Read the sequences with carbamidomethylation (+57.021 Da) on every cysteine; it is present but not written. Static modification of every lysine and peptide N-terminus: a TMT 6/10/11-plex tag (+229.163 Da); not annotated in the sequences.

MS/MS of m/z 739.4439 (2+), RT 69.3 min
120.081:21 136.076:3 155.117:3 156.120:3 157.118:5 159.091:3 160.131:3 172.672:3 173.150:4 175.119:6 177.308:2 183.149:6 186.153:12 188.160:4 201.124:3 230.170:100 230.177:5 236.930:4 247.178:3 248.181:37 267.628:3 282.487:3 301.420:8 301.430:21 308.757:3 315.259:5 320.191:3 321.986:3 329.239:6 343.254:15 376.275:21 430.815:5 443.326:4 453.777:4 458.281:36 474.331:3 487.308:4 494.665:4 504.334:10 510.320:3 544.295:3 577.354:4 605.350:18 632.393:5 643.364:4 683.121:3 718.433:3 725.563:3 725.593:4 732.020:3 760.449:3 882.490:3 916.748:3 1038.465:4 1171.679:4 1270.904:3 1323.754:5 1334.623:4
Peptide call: LDFIQQQK - 99%
PTMs: only the fixed ones
Calculated monoisotopic mass: 1476.8706 Da
Precursor mass error: +1.8 ppm
Intensity explained: 52%
Cleavages seen: 7 of 7
Neutral mass: 1476.873 Da
Marked peaks: imm. F = 120.081; cleaved tag = 230.170; a(1) = 315.259; b(1) = 343.254; y(1) = 376.275; b(2) = 458.281; y(2)-NH3 = 487.308; y(2) = 504.334; a(3) = 577.354; b(3) = 605.350; y(3) = 632.393; b(4) = 718.433; y(4) = 760.449

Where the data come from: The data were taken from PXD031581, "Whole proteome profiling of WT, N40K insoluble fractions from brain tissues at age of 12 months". Species: Mus musculus. The sample: run type: fraction series; material: hippocampus; time: 12 months of age; extract: RIPA-insoluble fraction (8 M urea, 2% SDS); tmt mix: wild type and N40K transgenic; fraction: 25. The enzyme used for digestion was trypsin. Acquired on Q Exactive HF with HCD.